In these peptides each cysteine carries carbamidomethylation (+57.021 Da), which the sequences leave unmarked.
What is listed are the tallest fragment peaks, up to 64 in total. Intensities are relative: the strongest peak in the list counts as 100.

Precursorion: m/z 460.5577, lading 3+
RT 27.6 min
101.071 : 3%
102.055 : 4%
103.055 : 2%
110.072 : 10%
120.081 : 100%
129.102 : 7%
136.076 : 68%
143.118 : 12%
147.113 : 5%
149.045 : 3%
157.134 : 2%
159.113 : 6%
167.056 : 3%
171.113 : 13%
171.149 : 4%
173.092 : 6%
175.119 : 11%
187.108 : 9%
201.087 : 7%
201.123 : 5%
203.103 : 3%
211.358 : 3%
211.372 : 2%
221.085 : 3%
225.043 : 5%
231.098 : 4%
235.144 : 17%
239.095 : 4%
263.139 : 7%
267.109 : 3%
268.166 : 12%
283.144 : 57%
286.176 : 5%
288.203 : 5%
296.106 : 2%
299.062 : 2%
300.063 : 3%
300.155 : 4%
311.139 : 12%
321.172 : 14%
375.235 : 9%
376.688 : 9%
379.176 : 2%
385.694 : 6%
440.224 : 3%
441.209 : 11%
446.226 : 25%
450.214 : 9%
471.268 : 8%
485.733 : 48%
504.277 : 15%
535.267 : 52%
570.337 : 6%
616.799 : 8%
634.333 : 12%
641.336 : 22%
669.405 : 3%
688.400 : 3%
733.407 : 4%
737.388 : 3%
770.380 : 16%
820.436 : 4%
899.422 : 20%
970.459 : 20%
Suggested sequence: FYVAEEHESLR
Estimated confidence: 0.99
Modifications: none | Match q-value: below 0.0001 | Order not shown by the fragments: none
Annotated peaks: immonium E at 102.06; immonium H at 110.07; immonium F at 120.08; immonium Y at 136.08; int VA-CO at 143.12; int VA at 171.11; int AE-CO at 173.09; y1 at 175.12; int AE at 201.09; int SL at 201.12; int YV-CO at 235.14; int YV at 263.14; int EH at 267.11; a2 at 283.14; y2 at 288.20; int VAE at 300.16; b2 at 311.14; y5²⁺ at 321.17; y3 at 375.24; y6-H2O²⁺ at 376.69; y6²⁺ at 385.69; y7-H2O²⁺ at 441.21; y7²⁺ at 450.21; y8²⁺ at 485.73; y4 at 504.28; y9²⁺ at 535.27; y10²⁺ at 616.80; y5 at 641.34; y6 at 770.38; y7 at 899.42; y8 at 970.46
Looks chimeric with: VSVVGVGM(ox)R/2 at m/z 460.26, with b2 at 187.11; b3 at 286.18; y3 at 379.18; y6 at 634.33; y7 at 733.41; y8 at 820.44

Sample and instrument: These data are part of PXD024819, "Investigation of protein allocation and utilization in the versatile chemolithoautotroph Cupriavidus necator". Organism: Cupriavidus necator H16. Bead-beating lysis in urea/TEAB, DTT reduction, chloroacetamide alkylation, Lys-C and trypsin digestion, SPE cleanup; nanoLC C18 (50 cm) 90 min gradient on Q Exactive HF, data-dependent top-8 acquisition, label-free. Sample conditions: strain: H16 (DSM 428); genome: GCA_000009285.2; material: whole cells; setting: chemostat steady state; medium: minimal medium, ammonium limitation (fructose carbon source); dilution rate: 0.20 per hour. Proteins were digested with trypsin. The mass spectrometer used was Q Exactive HF, with HCD as the fragmentation method.